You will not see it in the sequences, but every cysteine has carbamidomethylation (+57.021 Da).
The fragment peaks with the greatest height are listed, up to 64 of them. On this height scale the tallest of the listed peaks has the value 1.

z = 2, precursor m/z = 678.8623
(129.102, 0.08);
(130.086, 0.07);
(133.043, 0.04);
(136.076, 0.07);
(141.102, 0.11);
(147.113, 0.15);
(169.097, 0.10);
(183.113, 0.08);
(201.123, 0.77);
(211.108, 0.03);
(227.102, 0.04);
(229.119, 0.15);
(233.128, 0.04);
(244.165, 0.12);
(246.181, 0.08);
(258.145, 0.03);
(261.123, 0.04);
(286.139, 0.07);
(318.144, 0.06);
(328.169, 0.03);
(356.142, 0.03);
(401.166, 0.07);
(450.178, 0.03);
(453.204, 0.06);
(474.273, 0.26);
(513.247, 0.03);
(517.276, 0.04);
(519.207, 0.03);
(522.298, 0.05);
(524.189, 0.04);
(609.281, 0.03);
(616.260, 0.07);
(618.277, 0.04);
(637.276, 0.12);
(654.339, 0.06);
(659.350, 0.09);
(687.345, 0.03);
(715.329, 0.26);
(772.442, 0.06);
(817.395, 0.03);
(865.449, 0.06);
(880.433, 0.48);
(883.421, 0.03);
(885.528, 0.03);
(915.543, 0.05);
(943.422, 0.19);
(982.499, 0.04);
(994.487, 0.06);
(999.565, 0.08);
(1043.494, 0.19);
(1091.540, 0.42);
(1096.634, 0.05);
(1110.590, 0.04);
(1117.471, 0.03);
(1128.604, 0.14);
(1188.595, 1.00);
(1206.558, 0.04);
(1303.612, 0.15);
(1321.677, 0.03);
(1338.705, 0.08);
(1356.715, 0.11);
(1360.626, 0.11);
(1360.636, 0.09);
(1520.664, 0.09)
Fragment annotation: y1 = 147.113 | y4 = 522.298 | y5 = 659.350 | y6 = 772.442 | y7 = 885.528 | y8 = 999.565 | y9 = 1128.604 | b2 = 229.119 | b8 = 982.499 | y1-H2O = 129.102 | y1-NH3 = 130.086 | y2-H2O = 258.145 | y9-H2O = 1110.590 | b2-H2O = 211.108 | a2 = 201.123 | prec = 1356.715 | internal HFVE = 513.247
Peptide candidates:
- EVENLLHFVEK, 0.99
Mods: none; Molecular formula: C62H97N15O19; Calculated monoisotopic mass: 1355.7085 Da; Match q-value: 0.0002; Neutral mass: 1355.710 Da; Order not fixed by the main ion series: E1-V2, V9-E10

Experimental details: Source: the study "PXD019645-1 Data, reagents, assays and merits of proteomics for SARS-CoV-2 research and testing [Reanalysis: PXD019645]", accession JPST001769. Digest: trypsin. Instrument for these spectra: Orbitrap Fusion Lumos.